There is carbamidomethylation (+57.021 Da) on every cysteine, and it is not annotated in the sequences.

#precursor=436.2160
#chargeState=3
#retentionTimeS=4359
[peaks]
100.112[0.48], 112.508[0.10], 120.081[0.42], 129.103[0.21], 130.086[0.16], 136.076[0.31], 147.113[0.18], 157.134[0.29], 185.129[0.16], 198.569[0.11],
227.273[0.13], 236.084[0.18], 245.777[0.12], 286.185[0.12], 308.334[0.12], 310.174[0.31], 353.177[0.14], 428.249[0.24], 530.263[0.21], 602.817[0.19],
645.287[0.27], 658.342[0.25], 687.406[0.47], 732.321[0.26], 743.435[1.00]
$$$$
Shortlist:
1. KAIDFSDGYYK (99%)
Mods: none
Theoretical neutral mass: 1305.6241 Da
Matched intensity: 40%
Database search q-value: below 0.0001
Ions assigned: immonium F (120.081), y1-18 (129.103), y1-17 (130.086), immonium Y (136.076), y1 (147.113), y2 (310.174), b4 (428.249), y4 (530.263), y5 (645.287), y6 (732.321)

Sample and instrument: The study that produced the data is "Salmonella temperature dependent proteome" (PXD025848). The sample was prepared from Salmonella enterica subsp. enterica serovar Typhimurium str. 14028S. Conditions of this sample: strain: 14028s (NCTC 12023); genotype: wild type; material: whole cell lysate; treatment: growth temperature 20 °C; medium: LB medium. The digesting enzyme was trypsin. Source instrument: Q Exactive.